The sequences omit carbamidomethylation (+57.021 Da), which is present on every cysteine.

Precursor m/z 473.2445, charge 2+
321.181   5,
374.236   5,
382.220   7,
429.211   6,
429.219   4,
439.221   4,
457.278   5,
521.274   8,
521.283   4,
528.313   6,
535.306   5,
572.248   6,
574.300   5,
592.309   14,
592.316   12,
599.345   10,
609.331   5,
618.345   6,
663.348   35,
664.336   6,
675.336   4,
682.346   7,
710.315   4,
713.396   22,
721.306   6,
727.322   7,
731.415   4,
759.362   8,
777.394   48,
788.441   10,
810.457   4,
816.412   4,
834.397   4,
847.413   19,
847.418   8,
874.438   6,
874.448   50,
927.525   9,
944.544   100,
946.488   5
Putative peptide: APNAAM[Oxidation]VQK
Certainty: very strong
Modifications: oxidation on M6; Matched intensity: 42%; Bonds covered: 6 of 8; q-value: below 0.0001; Protein match: Gliding motility lipoprotein GldJ (gldJ, A0A3M7TE84); Residues the ladder does not order: V7-K9
Annotation: 374.236 y(3)+, 429.211 y(8)-NH3++, 457.278 y(4)-CH4SO+, 521.274 y(4)+, 528.313 y(5)-CH4SO+, 572.248 b(6)+, 592.309 y(5)+, 663.348 y(6)+, 713.396 y(7)-CH4SO+, 777.394 y(7)+, 874.448 y(8)+

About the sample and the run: The sample was obtained from Chryseobacterium nematophagum. Digest: trypsin. Instrument | timsTOF HT.